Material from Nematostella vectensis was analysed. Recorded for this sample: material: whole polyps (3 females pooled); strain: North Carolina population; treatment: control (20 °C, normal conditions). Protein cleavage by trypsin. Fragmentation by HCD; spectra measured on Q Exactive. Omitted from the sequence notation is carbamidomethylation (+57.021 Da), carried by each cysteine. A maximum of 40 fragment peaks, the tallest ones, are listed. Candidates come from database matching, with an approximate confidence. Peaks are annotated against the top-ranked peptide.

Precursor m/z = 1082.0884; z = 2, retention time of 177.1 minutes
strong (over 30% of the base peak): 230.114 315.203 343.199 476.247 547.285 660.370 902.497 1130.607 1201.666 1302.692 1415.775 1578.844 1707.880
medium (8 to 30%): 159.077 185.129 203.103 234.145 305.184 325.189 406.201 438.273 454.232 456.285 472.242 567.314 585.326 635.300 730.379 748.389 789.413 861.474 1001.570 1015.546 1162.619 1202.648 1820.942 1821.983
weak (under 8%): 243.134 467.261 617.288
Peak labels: b2 at 159.077 | int. AI at 185.129 | b3 at 230.114 | y2 at 234.145 | int. LE at 243.134 | y3 at 305.184 | a4 at 315.203 | b4-H2O at 325.189 | b4 at 343.199 | int. LEY at 406.201 | b5-H2O at 438.273 | b5 at 456.285 | y5 at 476.247 | y6 at 547.285 | b6-H2O at 567.314 | b6 at 585.326 | y7 at 660.370 | b7-H2O at 730.379 | b7 at 748.389 | y8 at 789.413 | b8 at 861.474 | y9 at 902.497 | y10 at 1001.570 | b10-H2O at 1015.546 | y11 at 1130.607 | y13 at 1302.692 | y14 at 1415.775 | y15 at 1578.844 | y16 at 1707.880
Proposed peptide: SAAILEYLTAEVLELAGNASK, secure, 99%
Error: +7.0 ppm
Share of listed intensity explained: 83%
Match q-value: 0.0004
Cleavage: one end was not made by the enzyme